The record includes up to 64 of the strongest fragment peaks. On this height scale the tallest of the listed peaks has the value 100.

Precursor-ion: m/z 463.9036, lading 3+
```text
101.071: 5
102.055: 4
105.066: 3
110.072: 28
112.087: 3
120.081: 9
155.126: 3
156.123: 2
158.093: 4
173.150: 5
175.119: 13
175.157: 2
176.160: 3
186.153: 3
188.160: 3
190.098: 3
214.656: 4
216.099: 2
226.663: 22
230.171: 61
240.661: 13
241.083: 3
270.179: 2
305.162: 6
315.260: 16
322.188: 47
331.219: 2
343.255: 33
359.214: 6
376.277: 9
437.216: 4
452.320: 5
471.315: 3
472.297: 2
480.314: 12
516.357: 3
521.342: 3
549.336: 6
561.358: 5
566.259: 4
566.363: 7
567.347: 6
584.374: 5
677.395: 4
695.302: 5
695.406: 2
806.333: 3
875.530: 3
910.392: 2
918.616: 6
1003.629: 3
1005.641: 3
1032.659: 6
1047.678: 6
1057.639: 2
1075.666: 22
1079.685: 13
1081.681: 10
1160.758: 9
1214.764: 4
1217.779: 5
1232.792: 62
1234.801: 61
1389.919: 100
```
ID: [+229.1629]-LHSQEEDFR
Probability: 99%
Calculated mass: 1388.6887 Da
Error: +0.2 ppm
Share of listed intensity explained: 41%
Cleavages seen: 8 of 8
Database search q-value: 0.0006
Protein match: GRIP1-associated protein 1 (GRIPAP1, Q4V328)
Taxon: Homo sapiens
Neutral mass: 1388.689 Da
Order not fixed by the main ion series: none
Interpreted peaks: 101.07 (immonium Q); 102.06 (immonium E); 110.07 (immonium H); 112.09 (immonium R-NH3); 120.08 (immonium F); 158.09 (y1-NH3); 175.12 (y1); 230.17 (intact tag); 240.66 (b2++); 305.16 (y2-NH3); 315.26 (a1); 322.19 (y2); 343.26 (b1); 437.22 (y3); 452.32 (a2); 480.31 (b2); 549.34 (b3-H2O); 566.26 (y4); 567.35 (b3); 677.40 (b4-H2O); 695.30 (y5); 695.41 (b4); 806.33 (y6-NH3); 910.39 (y7)

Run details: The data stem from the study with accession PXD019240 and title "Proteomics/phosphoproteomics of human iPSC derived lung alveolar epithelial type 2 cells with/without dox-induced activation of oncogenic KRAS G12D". Organism: Homo sapiens. Sample details: strain: iPSC line with NKX2-1 GFP and SFTPC tdTomato reporters; material: iPSC-derived alveolar epithelial type 2 cells; genotype: doxycycline-inducible KRAS G12D in AAVS1; extract: whole proteome; tmt mix: doxycycline vs vehicle. Protein digestion was performed with trypsin. MS used: Q Exactive HF-X. Fragments with a clear isotope pattern were recalculated as singly charged ions.